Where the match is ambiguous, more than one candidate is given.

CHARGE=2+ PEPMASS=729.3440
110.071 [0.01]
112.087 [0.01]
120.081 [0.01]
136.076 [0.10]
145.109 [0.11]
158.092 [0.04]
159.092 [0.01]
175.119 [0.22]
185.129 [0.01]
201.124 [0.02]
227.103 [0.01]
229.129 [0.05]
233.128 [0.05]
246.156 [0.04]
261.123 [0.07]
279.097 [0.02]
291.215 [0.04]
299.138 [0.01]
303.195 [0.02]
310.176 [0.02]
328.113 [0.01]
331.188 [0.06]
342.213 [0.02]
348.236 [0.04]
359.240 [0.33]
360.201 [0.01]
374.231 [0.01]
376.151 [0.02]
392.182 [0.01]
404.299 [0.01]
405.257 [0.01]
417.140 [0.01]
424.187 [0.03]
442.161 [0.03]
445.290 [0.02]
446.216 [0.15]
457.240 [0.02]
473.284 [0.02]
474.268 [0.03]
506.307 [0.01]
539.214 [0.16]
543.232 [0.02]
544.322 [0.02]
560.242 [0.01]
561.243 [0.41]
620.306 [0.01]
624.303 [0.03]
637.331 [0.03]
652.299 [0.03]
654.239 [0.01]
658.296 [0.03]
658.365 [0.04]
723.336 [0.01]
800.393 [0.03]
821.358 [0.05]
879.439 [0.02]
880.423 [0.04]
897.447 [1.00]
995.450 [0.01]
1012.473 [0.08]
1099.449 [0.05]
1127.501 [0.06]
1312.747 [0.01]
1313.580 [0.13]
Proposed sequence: (+144.10)-WDDPYYDIAR, probability 99%
Elemental formula: C65[13C]3H92N15[15N]O20 | Monoisotopic mass: 1456.6745 Da | Error: -0.7 ppm | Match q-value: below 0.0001 | Protein match: Rho GTPase-activating protein 1 (Arhgap1, Q5FWK3) | Protein positions: 60-69 | Neutral mass: 1456.673 Da
Labelled peaks:
897.447 → y7
561.243 → b3
359.240 → y3
175.119 → y1
539.214 → internal DPYY
446.216 → b2
145.109 → intact tag
136.076 → imm Y
1012.473 → y8
261.123 → internal PY
1127.501 → y9
331.188 → b1
233.128 → internal PY-28
821.358 → b5
1099.449 → b7
229.129 → y2-17
880.423 → y7-17
246.156 → y2
158.092 → y1-17
474.268 → y4
637.331 → y5
800.393 → y6
442.161 → internal YYD
652.299 → internal PYYDI
424.187 → internal PYY
658.296 → b4
279.097 → internal YD
457.240 → y4-17
303.195 → a1
342.213 → y3-17
879.439 → y7-18
376.151 → internal DPY
543.232 → b3-18
723.336 → internal PYYDIA
620.306 → y5-17
328.113 → internal DDP
112.087 → imm R-17
185.129 → internal IA
392.182 → internal YDI
159.092 → imm W
995.450 → y8-17

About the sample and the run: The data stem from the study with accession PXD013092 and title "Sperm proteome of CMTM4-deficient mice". Sample origin: Mus musculus. Sample conditions: material: sperm; itraq mix: Cmtm4 knockout and wild type. Digest: trypsin. These spectra were measured on Q Exactive.